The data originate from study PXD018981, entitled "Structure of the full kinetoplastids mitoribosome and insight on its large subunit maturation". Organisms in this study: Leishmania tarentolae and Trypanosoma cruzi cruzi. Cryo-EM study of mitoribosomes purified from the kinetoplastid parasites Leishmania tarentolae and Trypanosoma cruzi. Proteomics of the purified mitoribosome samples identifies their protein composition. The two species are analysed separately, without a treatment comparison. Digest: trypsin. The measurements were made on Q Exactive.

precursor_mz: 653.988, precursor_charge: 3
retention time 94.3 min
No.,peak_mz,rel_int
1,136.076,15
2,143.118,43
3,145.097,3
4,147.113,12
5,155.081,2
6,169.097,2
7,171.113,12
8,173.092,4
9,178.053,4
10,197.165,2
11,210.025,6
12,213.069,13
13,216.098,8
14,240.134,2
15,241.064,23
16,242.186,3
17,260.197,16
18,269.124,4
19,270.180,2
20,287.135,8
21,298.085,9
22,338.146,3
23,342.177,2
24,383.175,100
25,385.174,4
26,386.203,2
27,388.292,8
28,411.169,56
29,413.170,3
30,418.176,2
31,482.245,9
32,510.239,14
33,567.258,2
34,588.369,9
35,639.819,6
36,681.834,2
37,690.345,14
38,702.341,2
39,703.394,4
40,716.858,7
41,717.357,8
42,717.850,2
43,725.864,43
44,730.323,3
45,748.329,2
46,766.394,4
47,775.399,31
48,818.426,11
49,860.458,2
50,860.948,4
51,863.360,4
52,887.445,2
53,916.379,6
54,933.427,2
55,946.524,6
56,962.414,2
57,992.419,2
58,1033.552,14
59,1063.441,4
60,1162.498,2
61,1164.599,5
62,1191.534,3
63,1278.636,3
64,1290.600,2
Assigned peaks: 147.11 = y1 +K, 260.20 = y2 +L, 388.29 = y3 +K, 588.37 = y5 +AE, 703.39 = y6 +D, 818.43 = y7 +D, 946.52 = y8 +K, 1033.55 = y9 +S, 1164.60 = y10 +M, 1278.64 = y11 +N, 639.82 = y11^2, 690.35 = y12^2 +T, 725.86 = y13^2 +A, 775.40 = y14^2 +V, 860.46 = y16^2 +GL, 241.06 = b2 +C(pyrocam)P, 298.09 = b3 +G, 411.17 = b4 +L, 510.24 = b5 +V, 242.19 = y2-H2O, 681.83 = y12-NH3^2, 716.86 = y13-H2O^2, 717.36 = y13-NH3^2, 766.39 = y14-H2O^2, 213.07 = a2, 383.18 = a4, 482.25 = a5, 143.12 = int GL-CO, 145.10 = int AT-CO, 155.08 = int PG, 171.11 = int GL, 173.09 = int AT, 216.10 = int TN, 269.12 = int ATN-H2O, 270.18 = int GLV, 287.14 = int ATN, 386.20 = int VATN, 418.18 = int ATNM
Peptide call: C(pyrocam)PGLVATNMSKDDAEKLK
P(correct): 0.75
Not ruled out: none close
Observed mass: 1958.942 Da